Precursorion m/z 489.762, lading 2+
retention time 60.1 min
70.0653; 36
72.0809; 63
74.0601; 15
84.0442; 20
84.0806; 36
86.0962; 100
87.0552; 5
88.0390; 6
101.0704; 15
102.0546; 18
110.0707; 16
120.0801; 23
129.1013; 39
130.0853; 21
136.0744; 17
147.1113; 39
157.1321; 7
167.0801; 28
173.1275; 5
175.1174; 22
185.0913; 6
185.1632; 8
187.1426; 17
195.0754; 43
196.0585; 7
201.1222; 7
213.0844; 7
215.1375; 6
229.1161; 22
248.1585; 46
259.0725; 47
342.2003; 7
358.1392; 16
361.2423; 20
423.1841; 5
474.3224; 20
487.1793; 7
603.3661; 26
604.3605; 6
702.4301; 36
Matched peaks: 147.1113 is y1; 248.1585 is y2; 361.2423 is y3; 474.3224 is y4; 603.3661 is y5; 702.4301 is y6; 129.1013 is y1-18; 130.0853 is y1-17; 213.0844 is b2-64; 259.0725 is b2-18; 358.1392 is b3-18; 487.1793 is b4-18; 102.0546 is a1; 187.1426 is int(IT-28); 201.1222 is int(VE-28); 215.1375 is int(IT); 229.1161 is int(VE); 342.2003 is int(VEI); 72.0809 is imm. V; 74.0601 is imm. T; 84.0442 is imm. E-18; 84.0806 is imm. K-17; 86.0962 is imm. L/I
Interpretation: EM[+15.9949]VEIITK (99%)
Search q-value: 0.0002
From protein: Mitochondrial-processing peptidase subunit alpha (Pmpca, Q9DC61)
Species: Mus musculus
Order not fixed by the main ion series: E1-M2

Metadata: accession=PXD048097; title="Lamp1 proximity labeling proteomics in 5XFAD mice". Sampled organism(s): Mus musculus. Digestion enzyme: trypsin. Instrument: Q Exactive (fragmentation by HCD).